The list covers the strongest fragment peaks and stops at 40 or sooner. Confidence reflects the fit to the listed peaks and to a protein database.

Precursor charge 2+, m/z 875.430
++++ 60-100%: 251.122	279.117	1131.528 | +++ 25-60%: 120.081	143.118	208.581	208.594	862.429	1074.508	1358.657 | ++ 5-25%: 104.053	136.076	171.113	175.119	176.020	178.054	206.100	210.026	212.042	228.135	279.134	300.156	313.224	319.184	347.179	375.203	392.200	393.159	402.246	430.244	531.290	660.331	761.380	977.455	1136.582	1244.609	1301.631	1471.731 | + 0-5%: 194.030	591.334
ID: MFLGGLGPDTTEEQVR
P(correct): 0.99
Mods: none
Molecular formula: C75H120N20O26S
Explained intensity: 71%
Bonds covered: 13 of 15
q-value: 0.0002
Observed mass: 1748.845 Da
Order taken from the database: M1-F2, Q14-V15
Peak annotations:
104.053 M immonium
120.081 F immonium
143.118 int LG-28
171.113 int LG
175.119 y1
228.135 int QV
251.122 a2
279.117 b2
375.203 int FLGG
392.200 b3
402.246 y3
531.290 y4
660.331 y5
761.380 y6
862.429 y7
977.455 y8
1074.508 y9
1131.528 y10
1244.609 y11
1301.631 y12
1358.657 y13
1471.731 y14

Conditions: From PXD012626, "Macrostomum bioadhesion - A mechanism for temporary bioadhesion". Material from Macrostomum lignano was analysed. Experimental condition: strain: DV1; material: tail tissue; extract: deglycosylated. Peptides were produced with trypsin as the protease. The peptide ions were fragmented by HCD; the mass spectrometer was Q Exactive.